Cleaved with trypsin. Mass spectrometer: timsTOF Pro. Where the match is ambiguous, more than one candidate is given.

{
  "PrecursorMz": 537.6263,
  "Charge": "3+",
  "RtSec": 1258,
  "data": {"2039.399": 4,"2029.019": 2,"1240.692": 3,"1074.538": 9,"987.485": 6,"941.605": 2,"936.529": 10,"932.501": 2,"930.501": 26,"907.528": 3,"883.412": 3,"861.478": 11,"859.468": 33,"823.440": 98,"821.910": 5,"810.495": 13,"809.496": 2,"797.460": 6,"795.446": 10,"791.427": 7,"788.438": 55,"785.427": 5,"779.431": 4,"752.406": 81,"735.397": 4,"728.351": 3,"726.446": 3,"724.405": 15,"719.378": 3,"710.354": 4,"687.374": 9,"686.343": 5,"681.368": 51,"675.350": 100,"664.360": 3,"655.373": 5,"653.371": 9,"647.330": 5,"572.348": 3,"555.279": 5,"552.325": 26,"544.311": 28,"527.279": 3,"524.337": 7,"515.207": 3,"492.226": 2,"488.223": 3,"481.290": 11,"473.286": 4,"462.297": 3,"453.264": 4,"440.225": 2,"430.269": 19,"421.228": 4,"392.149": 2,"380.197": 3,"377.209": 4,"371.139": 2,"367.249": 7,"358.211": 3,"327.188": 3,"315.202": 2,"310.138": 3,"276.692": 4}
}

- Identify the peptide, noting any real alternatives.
  * RPINAEAAIMNPVSK | 0.99

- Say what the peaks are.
  y4+ at 430.27; y5+ at 544.31; y6+ at 675.35; y7+ at 788.44; y8+ at 859.47; y9+ at 930.50; b3+ at 367.25; b4+ at 481.29; b5+ at 552.33; b6+ at 681.37; b7+ at 752.41; b8+ at 823.44; b9+ at 936.53; y3-H2O+ at 315.20; y5-NH3+ at 527.28; y8-H2O++ at 421.23; y14-NH3++ at 719.38; a6+ at 653.37; a8+ at 795.45